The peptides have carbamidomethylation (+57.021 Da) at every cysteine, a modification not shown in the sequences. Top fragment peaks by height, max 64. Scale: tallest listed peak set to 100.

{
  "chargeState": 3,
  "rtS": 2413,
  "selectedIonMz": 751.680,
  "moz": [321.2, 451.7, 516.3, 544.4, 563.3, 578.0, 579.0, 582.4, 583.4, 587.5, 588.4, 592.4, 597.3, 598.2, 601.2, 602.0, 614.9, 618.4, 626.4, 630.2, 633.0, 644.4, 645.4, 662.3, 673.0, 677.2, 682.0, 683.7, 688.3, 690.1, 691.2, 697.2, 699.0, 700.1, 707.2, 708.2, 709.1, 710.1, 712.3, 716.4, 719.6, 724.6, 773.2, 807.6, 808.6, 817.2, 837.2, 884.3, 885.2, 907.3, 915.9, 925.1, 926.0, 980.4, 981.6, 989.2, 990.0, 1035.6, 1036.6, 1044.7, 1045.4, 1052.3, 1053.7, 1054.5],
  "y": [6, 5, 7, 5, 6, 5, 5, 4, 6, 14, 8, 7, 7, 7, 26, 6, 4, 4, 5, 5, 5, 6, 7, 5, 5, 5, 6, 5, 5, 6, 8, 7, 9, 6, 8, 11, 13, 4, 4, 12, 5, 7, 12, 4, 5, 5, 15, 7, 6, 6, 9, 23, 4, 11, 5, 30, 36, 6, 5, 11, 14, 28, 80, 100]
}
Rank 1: K[Label:13C(6)15N(2)]LEK[Label:13C(6)15N(2)]EEEEGISQESSEEEQ
Assignment confidence: almost certain, 99%
Modified residues: a heavy SILAC label on K1 and a heavy SILAC label on K4; Calculated mass: 2252.0151 Da; Cleavages seen: 7 of 18; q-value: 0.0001; Protein match: High mobility group protein HMG-I/HMG-Y (HMGA1, P17096); Residues: 89-107; Precursor neutral mass: 2252.018 Da; Order not shown by the fragments: K1-E5, E6-I10, S11-Q12, S14-E16
Peak identities: 601.2 -> b10++; 644.4 -> b5; 708.2 -> y6; 709.1 -> b12++; 773.2 -> b6 or b13++; 837.2 -> y7; 915.9 -> b16-H2O++; 925.1 -> b16++; 980.4 -> b17-H2O++; 989.2 -> b17++; 1045.4 -> b18-NH3++ or b18-H2O++; 1052.3 -> y9; 1053.7 -> b18++

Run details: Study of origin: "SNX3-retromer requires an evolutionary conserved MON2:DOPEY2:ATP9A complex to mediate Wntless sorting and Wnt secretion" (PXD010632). The origin of the sample is Homo sapiens. Sample conditions: strain: RPE-1; material: cell lysate; extract: GFP nanotrap immunoprecipitation; silac channels: GFP (light), GFP-SNX3 (medium), GFP-SNX12 (heavy). The protein sample was treated with trypsin for digestion. Mass spectrometer: LTQ Orbitrap Velos. Fragmentation method: CID. Fragment masses are of low resolution, good to about 0.5 m/z.